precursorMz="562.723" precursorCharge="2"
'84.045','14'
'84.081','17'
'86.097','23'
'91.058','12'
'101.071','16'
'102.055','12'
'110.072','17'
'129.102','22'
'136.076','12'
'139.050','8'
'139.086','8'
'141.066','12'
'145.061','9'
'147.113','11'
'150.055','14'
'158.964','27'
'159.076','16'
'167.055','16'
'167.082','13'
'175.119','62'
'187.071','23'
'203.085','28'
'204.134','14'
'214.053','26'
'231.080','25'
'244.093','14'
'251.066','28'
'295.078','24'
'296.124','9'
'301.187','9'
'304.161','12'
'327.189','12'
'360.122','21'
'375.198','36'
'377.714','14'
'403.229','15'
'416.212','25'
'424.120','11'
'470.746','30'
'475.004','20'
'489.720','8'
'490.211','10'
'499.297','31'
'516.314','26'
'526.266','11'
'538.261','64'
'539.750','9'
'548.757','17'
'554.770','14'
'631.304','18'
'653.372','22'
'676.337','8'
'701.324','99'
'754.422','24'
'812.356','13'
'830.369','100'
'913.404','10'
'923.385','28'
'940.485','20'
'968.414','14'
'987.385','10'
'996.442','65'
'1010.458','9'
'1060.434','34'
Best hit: M[+15.9949]M[+15.9949]EYYAER
Match confidence: 99%
Modifications: oxidation on M1 and oxidation on M2; Intensity explained: 37%; Bonds covered: 6 of 7; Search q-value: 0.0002; Protein match: Uncharacterized protein (NCAV_0073, A0A2K5ANR1); Residues the ladder does not order: none
Peak labels:
| m/z | ion |
|---|---|
| 830.369 | y6 |
| 701.324 | y5 |
| 538.261 | y4 |
| 175.119 | y1 |
| 375.198 | y3 |
| 231.080 | b2-64 |
| 295.078 | b2 |
| 360.122 | b3-64 |
| 84.045 | imm(E-18) |
| 812.356 | y6-18 |
| 136.076 | imm(Y) |
| 304.161 | y2 |
| 102.055 | imm(E) |
| 424.120 | b3 |
| 913.404 | y7-64 |

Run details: Species: Candidatus Nitrosocaldus cavascurensis. Sample details: material: cell membrane fraction; medium: freshwater medium with 1 mM ammonium chloride and 1 mM pyruvate; setting: bioreactor batch culture at 68 °C, pH 7.0; extract: n-dodecyl-beta-D-maltoside solubilized membrane proteins, blue-native PAGE gel bands. Proteolytic enzyme: trypsin. Instrument of acquisition: Q Exactive HF. Processing: isotope clusters collapsed and converted to charge 1; other peaks left as measured.